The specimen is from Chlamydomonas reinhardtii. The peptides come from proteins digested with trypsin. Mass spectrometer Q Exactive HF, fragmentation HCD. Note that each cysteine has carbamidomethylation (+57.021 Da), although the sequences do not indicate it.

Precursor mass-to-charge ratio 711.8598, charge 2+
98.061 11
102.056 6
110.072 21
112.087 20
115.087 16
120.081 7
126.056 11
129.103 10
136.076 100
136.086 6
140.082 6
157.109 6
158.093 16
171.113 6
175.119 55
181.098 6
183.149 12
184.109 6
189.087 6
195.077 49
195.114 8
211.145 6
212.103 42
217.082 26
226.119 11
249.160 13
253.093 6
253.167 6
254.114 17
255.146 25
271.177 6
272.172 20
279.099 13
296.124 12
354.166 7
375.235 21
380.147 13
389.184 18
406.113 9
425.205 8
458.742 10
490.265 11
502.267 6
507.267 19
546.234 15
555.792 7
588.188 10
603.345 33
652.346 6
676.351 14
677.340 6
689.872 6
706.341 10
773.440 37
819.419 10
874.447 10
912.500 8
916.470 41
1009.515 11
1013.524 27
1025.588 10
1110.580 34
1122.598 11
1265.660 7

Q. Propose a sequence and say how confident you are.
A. NPTPPPITDDLSR (0.90)

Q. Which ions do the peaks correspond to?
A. 112.087 imm R-NH3; 157.109 y1-H2O; 158.093 y1-NH3; 175.119 y1; 184.109 a2; 195.077 b2-NH3; 212.103 b2; 296.124 b3-NH3; 375.235 y3; 458.742 y8++; 490.265 y4; 507.267 y9++; 555.792 y10++; 706.341 y6; 819.419 y7; 916.470 y8; 1013.524 y9; 1110.580 y10

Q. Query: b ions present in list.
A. b2.

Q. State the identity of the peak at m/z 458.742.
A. The m/z 458.742 peak is y8++, meaning the last 8 residues (PITDDLSR), charge 2+.

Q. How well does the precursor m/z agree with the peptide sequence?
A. Calculated m/z 711.8648 implies an error of -7.0 ppm.